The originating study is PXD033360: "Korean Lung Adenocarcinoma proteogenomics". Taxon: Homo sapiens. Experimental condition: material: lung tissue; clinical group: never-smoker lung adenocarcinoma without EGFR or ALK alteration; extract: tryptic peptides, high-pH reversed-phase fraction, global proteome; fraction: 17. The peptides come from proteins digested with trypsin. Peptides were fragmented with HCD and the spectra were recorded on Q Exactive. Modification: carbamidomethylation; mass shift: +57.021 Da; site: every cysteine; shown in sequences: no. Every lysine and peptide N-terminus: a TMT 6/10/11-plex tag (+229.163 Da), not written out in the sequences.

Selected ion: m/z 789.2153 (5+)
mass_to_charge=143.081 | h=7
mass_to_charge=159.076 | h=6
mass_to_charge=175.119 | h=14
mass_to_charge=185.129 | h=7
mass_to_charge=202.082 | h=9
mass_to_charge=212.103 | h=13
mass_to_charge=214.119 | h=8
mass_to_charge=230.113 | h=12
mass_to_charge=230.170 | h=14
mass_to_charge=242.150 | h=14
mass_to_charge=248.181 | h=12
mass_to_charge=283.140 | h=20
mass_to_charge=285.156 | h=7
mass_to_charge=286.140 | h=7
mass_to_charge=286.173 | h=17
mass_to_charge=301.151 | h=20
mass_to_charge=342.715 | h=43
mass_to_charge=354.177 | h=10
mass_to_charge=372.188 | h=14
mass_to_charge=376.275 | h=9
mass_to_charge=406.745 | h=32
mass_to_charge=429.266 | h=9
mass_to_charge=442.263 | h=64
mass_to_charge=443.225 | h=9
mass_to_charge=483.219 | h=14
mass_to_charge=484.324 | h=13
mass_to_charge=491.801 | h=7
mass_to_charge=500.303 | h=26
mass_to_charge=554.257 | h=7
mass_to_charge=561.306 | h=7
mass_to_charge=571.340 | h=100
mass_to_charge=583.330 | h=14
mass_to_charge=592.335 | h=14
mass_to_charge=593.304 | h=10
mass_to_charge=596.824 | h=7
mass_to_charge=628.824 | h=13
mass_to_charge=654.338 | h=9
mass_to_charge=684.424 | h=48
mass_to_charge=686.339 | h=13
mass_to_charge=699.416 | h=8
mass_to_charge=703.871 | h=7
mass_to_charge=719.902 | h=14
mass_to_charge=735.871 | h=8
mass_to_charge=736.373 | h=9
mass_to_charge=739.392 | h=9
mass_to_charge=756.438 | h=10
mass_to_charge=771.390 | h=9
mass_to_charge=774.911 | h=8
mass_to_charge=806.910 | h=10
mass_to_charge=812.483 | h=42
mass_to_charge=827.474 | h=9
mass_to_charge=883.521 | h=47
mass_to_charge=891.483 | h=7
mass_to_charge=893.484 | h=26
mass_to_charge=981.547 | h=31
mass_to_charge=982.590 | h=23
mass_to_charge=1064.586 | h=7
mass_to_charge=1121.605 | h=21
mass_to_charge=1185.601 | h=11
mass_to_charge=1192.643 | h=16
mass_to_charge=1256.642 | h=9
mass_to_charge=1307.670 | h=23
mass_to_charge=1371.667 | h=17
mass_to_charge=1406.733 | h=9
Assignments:
ion	m/z
y1 +R	175.119
y4 +PVL	484.324
y6 +QS	699.416
y7 +G	756.438
y8 +A	827.474
b2 +AQ	429.266
b3 +A	500.303
b4 +A	571.340
b5 +L	684.424
b6 +Q	812.483
b7 +A	883.521
b8 +V	982.590
y10-CH4SO	981.547
y13-CH4SO	1256.642
y14-CH4SO	1371.667
y25-H2O++	1185.601
int AAS-H2O	212.103
int AAA	214.119
int AAS	230.113
int AAV	242.150
int VNS-H2O	283.140
int AVN	285.156
int AVD	286.140
int VNS	301.151
int AVNS	372.188
tag ion	230.170
Putative peptide: AQAALQAVNSVQSGNLALAASAAAVDAGM[Oxidation]AM[Oxidation]AGQSPVLR
Assignment confidence: 0.90
Modifications: oxidation on M29 and oxidation on M31
Chemical formula: C162[13C]4H282N49[15N]O56S2
Calculated mass: 3941.0302 Da
Share of listed intensity explained: 51%
Cleavages seen: 12 of 38